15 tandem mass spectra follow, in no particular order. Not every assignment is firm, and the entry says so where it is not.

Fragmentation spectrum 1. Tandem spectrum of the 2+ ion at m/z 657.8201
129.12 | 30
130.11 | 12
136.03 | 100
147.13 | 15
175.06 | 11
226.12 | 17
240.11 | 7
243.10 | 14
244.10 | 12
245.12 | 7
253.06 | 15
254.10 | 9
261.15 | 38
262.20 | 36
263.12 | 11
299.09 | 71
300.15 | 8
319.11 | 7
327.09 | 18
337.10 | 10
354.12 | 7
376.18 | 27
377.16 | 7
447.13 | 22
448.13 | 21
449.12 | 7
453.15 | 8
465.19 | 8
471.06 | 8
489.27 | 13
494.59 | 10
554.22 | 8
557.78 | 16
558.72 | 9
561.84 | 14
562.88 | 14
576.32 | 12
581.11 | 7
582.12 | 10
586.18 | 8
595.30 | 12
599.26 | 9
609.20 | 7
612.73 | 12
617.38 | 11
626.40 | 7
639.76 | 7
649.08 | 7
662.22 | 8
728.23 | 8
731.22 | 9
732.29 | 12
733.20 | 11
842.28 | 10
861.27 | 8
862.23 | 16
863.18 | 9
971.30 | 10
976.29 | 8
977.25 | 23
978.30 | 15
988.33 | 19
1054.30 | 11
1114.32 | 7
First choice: YYEQNKIN[Deamidated]NK - 0.98
Peak labels: 129.12 = y1-H2O+, 147.13 = y1+, 243.10 = y2-H2O+, 261.15 = y2+, 299.09 = a2+, 327.09 = b2+, 376.18 = y3+, 377.16 = y3+ isotope, 489.27 = y4+, 617.38 = y5+

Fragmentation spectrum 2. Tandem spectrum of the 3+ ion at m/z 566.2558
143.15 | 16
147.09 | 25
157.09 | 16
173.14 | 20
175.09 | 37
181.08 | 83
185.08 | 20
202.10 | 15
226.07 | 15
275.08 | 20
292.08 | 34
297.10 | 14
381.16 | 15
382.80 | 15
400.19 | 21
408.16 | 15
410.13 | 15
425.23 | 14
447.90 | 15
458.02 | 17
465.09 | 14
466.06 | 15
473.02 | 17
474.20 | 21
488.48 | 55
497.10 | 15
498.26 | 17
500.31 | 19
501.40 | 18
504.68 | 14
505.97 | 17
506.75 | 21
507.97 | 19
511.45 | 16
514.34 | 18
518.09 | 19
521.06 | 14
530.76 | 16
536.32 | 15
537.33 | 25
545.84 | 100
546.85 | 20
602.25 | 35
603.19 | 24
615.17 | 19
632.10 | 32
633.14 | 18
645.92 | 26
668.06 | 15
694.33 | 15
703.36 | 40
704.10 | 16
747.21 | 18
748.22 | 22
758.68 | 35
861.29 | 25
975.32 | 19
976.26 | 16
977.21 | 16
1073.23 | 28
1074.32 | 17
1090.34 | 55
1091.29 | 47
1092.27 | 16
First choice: YQN[Deamidated]SIN[Deamidated]NNDNTNKR - 0.55 / YQN[Deamidated]SINN[Deamidated]NDNTNKR - 0.30 / YQN[Deamidated]SINNNDN[Deamidated]TNKR - 0.05
The site of the modification is ambiguous.
Peak labels, taking the likeliest candidate: 157.09 = y1-H2O+, 175.09 = y1+, 275.08 = b2-NH3+, 292.08 = b2+, 400.19 = y3-NH3+, 488.48 = y8++, 518.09 = y4+, 545.84 = y9++, 602.25 = y10++, 615.17 = y5-NH3+, 632.10 = y5+, 645.92 = y11++, 703.36 = y12++, 704.10 = b6-H2O+, 747.21 = y6+, 861.29 = y7+, 975.32 = y8+, 1090.34 = y9+, 1091.29 = y9+ isotope

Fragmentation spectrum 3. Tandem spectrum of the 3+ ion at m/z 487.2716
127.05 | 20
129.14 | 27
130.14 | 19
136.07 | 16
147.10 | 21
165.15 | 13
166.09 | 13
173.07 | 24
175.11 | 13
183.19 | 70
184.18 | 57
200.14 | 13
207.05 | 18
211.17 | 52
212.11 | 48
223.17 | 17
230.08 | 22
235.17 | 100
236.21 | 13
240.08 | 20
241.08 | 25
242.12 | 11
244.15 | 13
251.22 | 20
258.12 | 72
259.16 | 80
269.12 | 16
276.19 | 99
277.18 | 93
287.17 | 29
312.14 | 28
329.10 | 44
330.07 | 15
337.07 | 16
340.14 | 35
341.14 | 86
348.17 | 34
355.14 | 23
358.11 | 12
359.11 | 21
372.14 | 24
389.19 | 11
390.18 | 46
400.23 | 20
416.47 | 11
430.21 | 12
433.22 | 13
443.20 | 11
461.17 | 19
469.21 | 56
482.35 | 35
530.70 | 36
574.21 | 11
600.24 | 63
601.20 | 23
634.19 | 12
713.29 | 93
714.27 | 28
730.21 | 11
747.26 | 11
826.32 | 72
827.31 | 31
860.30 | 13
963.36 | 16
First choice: GN[Deamidated]NIPHIIIGTPGR - 0.98
Peak labels: 165.15 = y3++, 173.07 = b2+, 175.11 = y1+, 244.15 = y5++, 259.16 = a3+, 329.10 = y3+, 372.14 = a4+, 400.23 = b4+, 430.21 = y4+, 482.35 = y9++, 530.70 = y10++, 600.24 = y6+, 601.20 = y6+ isotope, 634.19 = b6+, 713.29 = y7+, 714.27 = y7+ isotope, 747.26 = b7+, 826.32 = y8+, 827.31 = y8+ isotope, 860.30 = b8+, 963.36 = y9+

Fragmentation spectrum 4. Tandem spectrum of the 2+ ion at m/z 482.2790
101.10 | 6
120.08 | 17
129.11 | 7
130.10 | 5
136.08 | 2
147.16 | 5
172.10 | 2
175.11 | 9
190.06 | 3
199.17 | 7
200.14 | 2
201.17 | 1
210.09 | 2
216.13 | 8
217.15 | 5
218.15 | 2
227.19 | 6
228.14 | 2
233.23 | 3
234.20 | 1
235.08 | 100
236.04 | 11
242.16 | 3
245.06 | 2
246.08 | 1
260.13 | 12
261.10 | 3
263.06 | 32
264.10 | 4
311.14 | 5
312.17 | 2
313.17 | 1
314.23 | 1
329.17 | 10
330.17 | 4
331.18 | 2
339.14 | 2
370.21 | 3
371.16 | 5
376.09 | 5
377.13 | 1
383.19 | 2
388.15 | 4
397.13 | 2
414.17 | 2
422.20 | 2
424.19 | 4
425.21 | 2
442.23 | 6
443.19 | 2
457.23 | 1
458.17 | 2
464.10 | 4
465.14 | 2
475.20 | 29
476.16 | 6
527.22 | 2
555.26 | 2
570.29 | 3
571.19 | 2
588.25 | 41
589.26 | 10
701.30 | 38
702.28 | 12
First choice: FN[Deamidated]IISQIK - 0.98
Peak labels: 129.11 = y1-H2O+, 147.16 = y1+, 235.08 = a2+, 242.16 = y2-H2O+, 245.06 = b2-H2O+, 260.13 = y2+, 263.06 = b2+, 370.21 = y3-H2O+, 371.16 = y3-NH3+, 376.09 = b3+, 377.13 = b3+ isotope, 388.15 = y3+, 458.17 = y4-NH3+, 475.20 = y4+, 476.16 = y4+ isotope, 570.29 = y5-H2O+, 588.25 = y5+, 589.26 = y5+ isotope, 701.30 = y6+, 702.28 = y6+ isotope

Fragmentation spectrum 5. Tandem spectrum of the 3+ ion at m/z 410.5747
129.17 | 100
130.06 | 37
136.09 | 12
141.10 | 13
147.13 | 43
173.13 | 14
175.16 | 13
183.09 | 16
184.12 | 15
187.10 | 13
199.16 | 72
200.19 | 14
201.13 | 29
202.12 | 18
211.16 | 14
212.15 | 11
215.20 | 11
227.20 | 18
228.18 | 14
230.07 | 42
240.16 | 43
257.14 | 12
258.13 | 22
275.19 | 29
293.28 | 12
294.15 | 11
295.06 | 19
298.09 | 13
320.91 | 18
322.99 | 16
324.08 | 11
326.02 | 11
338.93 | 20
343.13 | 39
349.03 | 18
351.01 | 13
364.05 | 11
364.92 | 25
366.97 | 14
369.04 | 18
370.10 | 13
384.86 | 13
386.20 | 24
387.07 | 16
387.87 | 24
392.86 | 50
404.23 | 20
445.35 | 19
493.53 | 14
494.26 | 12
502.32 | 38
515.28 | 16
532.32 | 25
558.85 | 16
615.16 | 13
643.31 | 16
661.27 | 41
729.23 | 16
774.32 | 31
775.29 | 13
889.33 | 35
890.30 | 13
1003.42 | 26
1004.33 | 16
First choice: LLNN[Deamidated]Q[Deamidated]IISGKK - 0.85 / LLN[Deamidated]NQ[Deamidated]IISGKK - 0.05 / LLN[Deamidated]N[Deamidated]QIISGKK - 0.05
The site of the modification is ambiguous.
Peak labels, taking the likeliest candidate: 129.17 = y1-H2O+, 147.13 = y1+, 199.16 = a2+, 227.20 = b2+, 257.14 = y2-H2O+, 275.19 = y2+, 293.28 = b5++, 387.87 = y7++, 445.35 = y8++, 502.32 = y9++, 532.32 = y5+, 558.85 = y10++, 774.32 = y7+, 775.29 = y7+ isotope, 889.33 = y8+, 890.30 = y8+ isotope, 1003.42 = y9+, 1004.33 = y9+ isotope

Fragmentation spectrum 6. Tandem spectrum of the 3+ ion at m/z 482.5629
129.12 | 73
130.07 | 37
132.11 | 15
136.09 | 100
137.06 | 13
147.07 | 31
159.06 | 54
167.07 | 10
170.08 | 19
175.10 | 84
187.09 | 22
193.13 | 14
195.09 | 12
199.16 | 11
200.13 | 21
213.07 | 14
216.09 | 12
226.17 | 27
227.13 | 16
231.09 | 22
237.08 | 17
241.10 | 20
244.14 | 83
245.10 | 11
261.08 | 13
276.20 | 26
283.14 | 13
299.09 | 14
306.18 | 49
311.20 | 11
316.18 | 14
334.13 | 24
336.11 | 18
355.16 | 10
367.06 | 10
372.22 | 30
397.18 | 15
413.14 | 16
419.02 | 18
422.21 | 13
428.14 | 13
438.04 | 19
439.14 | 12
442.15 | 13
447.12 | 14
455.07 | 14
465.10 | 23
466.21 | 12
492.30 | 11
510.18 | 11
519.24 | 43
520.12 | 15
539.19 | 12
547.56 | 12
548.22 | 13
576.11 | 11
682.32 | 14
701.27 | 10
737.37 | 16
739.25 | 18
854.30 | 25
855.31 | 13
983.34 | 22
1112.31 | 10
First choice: FWEEN[Deamidated]GYFKPK - 0.98
Peak labels: 129.12 = y1-H2O+, 136.09 = Imm-Y, 147.07 = y1+, 159.06 = Imm-W, 244.14 = y2+, 306.18 = a2+, 334.13 = b2+, 355.16 = y3-NH3+, 372.22 = y3+, 455.07 = b7-H2O++, 492.30 = y8++, 519.24 = y4+, 520.12 = y4+ isotope, 682.32 = y5+, 854.30 = y7+, 855.31 = y7+ isotope, 983.34 = y8+

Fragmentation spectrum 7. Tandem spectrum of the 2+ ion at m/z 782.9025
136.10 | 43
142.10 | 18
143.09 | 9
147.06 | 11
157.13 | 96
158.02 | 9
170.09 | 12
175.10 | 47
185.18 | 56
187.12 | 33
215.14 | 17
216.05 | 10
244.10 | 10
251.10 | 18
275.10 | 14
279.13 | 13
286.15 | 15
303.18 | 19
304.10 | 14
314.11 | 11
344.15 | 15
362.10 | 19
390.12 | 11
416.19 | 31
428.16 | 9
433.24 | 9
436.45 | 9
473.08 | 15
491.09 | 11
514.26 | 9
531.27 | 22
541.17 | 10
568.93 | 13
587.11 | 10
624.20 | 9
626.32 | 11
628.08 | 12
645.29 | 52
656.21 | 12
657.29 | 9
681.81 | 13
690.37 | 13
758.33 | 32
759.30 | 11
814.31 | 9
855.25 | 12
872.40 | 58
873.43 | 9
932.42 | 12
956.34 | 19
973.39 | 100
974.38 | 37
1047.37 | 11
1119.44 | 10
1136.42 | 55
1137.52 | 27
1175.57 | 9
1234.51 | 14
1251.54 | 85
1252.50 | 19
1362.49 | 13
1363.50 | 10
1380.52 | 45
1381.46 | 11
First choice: ALEN[Deamidated]YTNINDIKR - 0.90 / ALENYTN[Deamidated]INDIKR - 0.05
The site of the modification is ambiguous.
Peak labels, taking the likeliest candidate: 136.10 = Imm-Y, 157.13 = a2+, 175.10 = y1+, 185.18 = b2+, 286.15 = a3+ or y2-NH3+, 303.18 = y2+, 314.11 = b3+, 416.19 = y3+, 514.26 = y4-NH3+, 531.27 = y4+, 568.93 = y9++, 626.32 = y10++, 645.29 = y5+, 758.33 = y6+, 759.30 = y6+ isotope, 872.40 = y7+, 873.43 = y7+ isotope, 973.39 = y8+, 974.38 = y8+ isotope, 1119.44 = y9-NH3+, 1136.42 = y9+, 1137.52 = y9+ isotope, 1234.51 = y10-NH3+ or a11+, 1251.54 = y10+, 1252.50 = y10+ isotope, 1380.52 = y11+, 1381.46 = y11+ isotope

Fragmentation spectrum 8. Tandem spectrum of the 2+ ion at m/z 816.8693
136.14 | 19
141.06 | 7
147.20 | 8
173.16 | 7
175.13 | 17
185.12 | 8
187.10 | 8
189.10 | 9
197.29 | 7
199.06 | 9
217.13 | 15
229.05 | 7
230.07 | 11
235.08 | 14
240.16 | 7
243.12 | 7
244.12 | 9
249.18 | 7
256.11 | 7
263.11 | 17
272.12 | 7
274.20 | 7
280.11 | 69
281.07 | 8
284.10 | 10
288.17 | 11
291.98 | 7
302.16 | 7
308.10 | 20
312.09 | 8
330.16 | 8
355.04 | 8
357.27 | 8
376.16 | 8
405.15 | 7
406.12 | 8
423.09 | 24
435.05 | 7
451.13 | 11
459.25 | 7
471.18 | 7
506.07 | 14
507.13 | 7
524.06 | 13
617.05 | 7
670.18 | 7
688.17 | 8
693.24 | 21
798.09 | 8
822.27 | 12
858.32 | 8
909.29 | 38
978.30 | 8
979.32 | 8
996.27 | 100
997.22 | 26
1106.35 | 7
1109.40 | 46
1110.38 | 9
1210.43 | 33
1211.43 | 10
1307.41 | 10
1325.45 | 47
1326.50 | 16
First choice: C[Carbamidomethyl]FDTLSSENQYIR - 0.99
Peak labels: 175.13 = y1+, 280.11 = a2+, 288.17 = y2+, 308.10 = b2+, 423.09 = b3+, 451.13 = y3+, 506.07 = b4-H2O+, 524.06 = b4+, 693.24 = y5+, 822.27 = y6+, 909.29 = y7+, 978.30 = y8-H2O+, 979.32 = y8-NH3+, 996.27 = y8+, 997.22 = y8+ isotope, 1109.40 = y9+, 1110.38 = y9+ isotope, 1210.43 = y10+, 1211.43 = y10+ isotope, 1307.41 = y11-H2O+, 1325.45 = y11+, 1326.50 = y11+ isotope

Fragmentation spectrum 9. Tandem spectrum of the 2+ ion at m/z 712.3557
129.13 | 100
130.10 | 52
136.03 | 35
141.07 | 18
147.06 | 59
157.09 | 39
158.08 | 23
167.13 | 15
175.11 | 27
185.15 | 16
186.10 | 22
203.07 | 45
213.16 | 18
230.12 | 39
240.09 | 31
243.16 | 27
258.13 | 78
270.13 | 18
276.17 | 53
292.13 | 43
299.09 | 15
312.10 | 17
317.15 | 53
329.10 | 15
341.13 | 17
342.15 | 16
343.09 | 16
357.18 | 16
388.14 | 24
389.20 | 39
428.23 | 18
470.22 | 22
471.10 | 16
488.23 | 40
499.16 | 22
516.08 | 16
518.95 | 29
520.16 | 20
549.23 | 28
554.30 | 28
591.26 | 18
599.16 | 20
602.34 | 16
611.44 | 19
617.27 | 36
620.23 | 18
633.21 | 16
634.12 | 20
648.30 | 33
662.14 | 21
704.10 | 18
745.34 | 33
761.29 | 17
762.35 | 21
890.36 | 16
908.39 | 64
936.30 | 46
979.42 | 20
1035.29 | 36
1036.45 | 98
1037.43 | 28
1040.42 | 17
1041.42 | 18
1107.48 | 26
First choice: SN[Deamidated]NAGAYKEVIEK - 0.98
Peak labels: 129.13 = y1-H2O+, 136.03 = Imm-Y, 147.06 = y1+, 175.11 = a2+, 203.07 = b2+, 276.17 = y2+, 299.09 = b3-H2O+, 317.15 = b3+, 388.14 = b4+, 389.20 = y3+, 470.22 = y4-H2O+, 488.23 = y4+, 499.16 = b6-NH3+, 516.08 = b6+, 518.95 = y9++, 554.30 = y10++, 611.44 = y11++, 617.27 = y5+, 662.14 = b7-NH3+, 745.34 = y6+, 908.39 = y7+, 936.30 = b9+, 979.42 = y8+, 1035.29 = b10+, 1036.45 = y9+, 1037.43 = y9+ isotope, 1107.48 = y10+

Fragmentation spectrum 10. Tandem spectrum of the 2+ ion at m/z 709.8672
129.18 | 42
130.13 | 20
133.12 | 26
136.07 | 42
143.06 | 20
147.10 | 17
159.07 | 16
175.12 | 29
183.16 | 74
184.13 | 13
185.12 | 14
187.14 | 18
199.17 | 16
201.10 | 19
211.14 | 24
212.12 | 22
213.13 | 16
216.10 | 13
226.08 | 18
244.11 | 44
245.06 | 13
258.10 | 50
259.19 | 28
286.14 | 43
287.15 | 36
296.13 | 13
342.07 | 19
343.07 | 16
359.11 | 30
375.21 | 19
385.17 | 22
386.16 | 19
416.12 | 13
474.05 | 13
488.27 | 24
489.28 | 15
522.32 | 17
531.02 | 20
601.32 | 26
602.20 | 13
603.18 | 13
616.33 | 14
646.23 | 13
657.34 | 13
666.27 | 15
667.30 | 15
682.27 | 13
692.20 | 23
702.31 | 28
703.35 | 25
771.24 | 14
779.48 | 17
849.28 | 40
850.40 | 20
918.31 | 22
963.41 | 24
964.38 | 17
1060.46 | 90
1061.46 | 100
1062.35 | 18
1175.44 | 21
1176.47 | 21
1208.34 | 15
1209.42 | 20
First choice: NQ[Deamidated]DPNFTLLSIR - 0.60 / N[Deamidated]QDPNFTLLSIR - 0.35
The site of the modification is ambiguous.
Peak labels, taking the likeliest candidate: 175.12 = y1+, 216.10 = a2+, 226.08 = b2-H2O+, 244.11 = b2+, 342.07 = b3-NH3+, 359.11 = b3+, 375.21 = y3+, 488.27 = y4+, 601.32 = y5+, 602.20 = y5+ isotope, 702.31 = y6+, 849.28 = y7+, 850.40 = y7+ isotope, 963.41 = y8+, 964.38 = y8+ isotope, 1060.46 = y9+, 1175.44 = y10+

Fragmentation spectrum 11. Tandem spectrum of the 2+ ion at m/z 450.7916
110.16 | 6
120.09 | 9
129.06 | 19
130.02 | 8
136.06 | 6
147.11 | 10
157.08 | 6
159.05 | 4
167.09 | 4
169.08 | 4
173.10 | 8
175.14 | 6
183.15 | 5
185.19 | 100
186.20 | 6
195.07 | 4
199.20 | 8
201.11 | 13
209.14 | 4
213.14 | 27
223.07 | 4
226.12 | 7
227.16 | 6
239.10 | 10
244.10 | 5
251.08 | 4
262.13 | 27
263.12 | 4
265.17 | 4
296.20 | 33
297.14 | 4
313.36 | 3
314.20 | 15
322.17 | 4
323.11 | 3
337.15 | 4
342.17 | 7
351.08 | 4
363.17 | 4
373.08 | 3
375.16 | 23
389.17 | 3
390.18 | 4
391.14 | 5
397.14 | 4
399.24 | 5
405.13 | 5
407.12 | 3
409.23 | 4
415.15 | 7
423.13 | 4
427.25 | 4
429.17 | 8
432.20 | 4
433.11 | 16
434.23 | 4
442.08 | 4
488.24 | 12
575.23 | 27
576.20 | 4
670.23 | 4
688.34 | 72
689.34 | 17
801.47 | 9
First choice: VILSIIN[Deamidated]K - 0.99
Peak labels: 129.06 = y1-H2O+, 147.11 = y1+, 185.19 = a2+, 195.07 = b2-H2O+, 213.14 = b2+, 244.10 = y2-H2O+, 262.13 = y2+, 375.16 = y3+, 488.24 = y4+, 575.23 = y5+, 576.20 = y5+ isotope, 688.34 = y6+, 689.34 = y6+ isotope, 801.47 = y7+

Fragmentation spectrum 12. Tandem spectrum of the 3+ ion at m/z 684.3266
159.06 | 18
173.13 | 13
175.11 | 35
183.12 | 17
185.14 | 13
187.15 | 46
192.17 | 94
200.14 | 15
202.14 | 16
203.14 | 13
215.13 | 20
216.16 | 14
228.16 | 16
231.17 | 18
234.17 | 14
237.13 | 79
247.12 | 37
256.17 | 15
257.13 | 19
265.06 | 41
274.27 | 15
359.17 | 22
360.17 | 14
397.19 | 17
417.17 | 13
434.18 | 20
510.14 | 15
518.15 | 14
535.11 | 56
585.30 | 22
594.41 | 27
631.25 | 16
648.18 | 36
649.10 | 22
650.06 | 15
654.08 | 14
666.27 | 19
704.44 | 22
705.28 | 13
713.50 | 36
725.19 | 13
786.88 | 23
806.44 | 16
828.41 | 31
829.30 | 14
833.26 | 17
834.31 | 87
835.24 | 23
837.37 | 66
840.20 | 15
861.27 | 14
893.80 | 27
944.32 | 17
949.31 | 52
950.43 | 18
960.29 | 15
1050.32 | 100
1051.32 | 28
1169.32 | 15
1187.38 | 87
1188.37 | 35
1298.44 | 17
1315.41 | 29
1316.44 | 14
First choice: YTITEQQHTDWITC[Carbamidomethyl]VR - 0.99
Peak labels: 159.06 = Imm-W, 175.11 = y1+, 237.13 = a2+, 265.06 = b2+, 434.18 = y3+, 535.11 = y4+, 585.30 = y9-H2O++, 594.41 = y9++, 648.18 = y5+, 786.88 = y12++, 828.41 = y13-H2O++, 834.31 = y6+, 835.24 = y6+ isotope, 837.37 = y13++, 893.80 = y14++, 944.32 = y15++, 949.31 = y7+, 950.43 = y7+ isotope, 1050.32 = y8+, 1051.32 = y8+ isotope, 1187.38 = y9+, 1188.37 = y9+ isotope, 1298.44 = y10-NH3+, 1315.41 = y10+, 1316.44 = y10+ isotope

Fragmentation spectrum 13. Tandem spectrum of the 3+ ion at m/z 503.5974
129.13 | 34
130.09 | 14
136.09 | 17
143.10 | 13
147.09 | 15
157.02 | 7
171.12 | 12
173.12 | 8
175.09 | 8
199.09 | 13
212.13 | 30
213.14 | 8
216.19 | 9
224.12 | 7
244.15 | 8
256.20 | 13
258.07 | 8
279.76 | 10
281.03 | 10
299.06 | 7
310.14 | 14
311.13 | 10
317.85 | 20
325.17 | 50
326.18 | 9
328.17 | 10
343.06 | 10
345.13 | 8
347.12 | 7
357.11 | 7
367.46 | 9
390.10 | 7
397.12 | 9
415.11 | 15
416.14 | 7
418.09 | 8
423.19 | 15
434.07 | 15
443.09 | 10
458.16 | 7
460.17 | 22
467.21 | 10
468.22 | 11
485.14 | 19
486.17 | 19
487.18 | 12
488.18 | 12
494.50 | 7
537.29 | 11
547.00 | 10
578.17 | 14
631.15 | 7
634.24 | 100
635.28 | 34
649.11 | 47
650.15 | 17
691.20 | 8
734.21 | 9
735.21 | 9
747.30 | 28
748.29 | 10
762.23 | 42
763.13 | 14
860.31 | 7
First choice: SKSDC[Carbamidomethyl]AIIPNLYK - 0.99
Peak labels: 129.13 = y1-H2O+, 136.09 = Imm-Y, 147.09 = y1+, 212.13 = y3++, 216.19 = b2+, 310.14 = y2+, 325.17 = b6++, 390.10 = a4+, 418.09 = b4+, 423.19 = y3+, 537.29 = y4+, 578.17 = b5+, 631.15 = b6-H2O+, 634.24 = y5+, 635.28 = y5+ isotope, 649.11 = b6+, 650.15 = b6+ isotope, 747.30 = y6+, 748.29 = y6+ isotope, 762.23 = b7+, 763.13 = b7+ isotope, 860.31 = y7+

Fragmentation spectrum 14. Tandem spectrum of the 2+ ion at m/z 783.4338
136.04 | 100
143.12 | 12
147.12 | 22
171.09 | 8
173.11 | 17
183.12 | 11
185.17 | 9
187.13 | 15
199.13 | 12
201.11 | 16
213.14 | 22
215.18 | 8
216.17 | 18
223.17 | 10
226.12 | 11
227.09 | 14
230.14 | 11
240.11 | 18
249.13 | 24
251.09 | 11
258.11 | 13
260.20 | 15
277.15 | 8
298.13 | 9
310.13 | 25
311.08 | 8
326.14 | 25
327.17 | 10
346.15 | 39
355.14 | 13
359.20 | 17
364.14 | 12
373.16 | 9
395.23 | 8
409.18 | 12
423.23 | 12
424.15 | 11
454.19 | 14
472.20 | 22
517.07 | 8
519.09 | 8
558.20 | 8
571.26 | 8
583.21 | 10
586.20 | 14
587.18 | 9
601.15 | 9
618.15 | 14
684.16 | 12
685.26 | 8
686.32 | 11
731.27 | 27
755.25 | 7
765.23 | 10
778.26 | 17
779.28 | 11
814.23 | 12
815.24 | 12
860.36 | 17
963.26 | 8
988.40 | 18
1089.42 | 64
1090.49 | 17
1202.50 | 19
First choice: ISYITQEC[Carbamidomethyl]VIVIK - 0.99
Peak labels: 136.04 = Imm-Y, 147.12 = y1+, 173.11 = a2+, 183.12 = b2-H2O+, 201.11 = b2+, 260.20 = y2+, 346.15 = b3-H2O+, 359.20 = y3+, 364.14 = b3+, 454.19 = y4-H2O+, 472.20 = y4+, 571.26 = y5+, 731.27 = y6+, 860.36 = y7+, 988.40 = y8+, 1089.42 = y9+, 1090.49 = y9+ isotope, 1202.50 = y10+

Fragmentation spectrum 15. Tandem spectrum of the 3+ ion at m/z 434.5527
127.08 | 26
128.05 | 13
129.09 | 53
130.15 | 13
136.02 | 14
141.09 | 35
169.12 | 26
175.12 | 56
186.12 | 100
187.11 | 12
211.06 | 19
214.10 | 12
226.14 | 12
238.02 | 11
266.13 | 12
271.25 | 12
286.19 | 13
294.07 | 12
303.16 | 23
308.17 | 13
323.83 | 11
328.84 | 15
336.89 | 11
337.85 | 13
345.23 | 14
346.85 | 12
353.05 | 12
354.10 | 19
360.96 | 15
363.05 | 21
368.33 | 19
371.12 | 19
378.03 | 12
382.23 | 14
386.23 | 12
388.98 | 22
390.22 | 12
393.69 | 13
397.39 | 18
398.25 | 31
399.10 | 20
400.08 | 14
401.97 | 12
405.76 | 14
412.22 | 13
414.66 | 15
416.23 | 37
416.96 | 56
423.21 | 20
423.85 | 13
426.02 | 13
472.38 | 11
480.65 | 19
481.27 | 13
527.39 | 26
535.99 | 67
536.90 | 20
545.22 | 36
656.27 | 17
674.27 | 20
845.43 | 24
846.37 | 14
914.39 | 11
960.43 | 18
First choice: NVQN[Deamidated]GNEEIKR - 0.85 / NVQNGN[Deamidated]EEIKR - 0.10
The site of the modification is ambiguous.
Peak labels, taking the likeliest candidate: 175.12 = y1+, 186.12 = a2+, 214.10 = b2+, 286.19 = y2-NH3+, 303.16 = y2+, 337.85 = y5++, 398.25 = y3-H2O+, 416.23 = y3+, 423.21 = y7++, 480.65 = y8++, 545.22 = y4+, 674.27 = y5+, 845.43 = y7+, 846.37 = y7+ isotope, 960.43 = y8+

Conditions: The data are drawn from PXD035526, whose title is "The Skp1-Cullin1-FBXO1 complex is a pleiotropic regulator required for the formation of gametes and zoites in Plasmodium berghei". Source species: Plasmodium berghei anka. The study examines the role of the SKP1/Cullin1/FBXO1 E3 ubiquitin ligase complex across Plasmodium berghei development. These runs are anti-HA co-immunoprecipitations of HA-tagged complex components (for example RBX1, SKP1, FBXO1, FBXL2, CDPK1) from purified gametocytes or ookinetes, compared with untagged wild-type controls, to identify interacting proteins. Fragment tolerance: 0.5 m/z.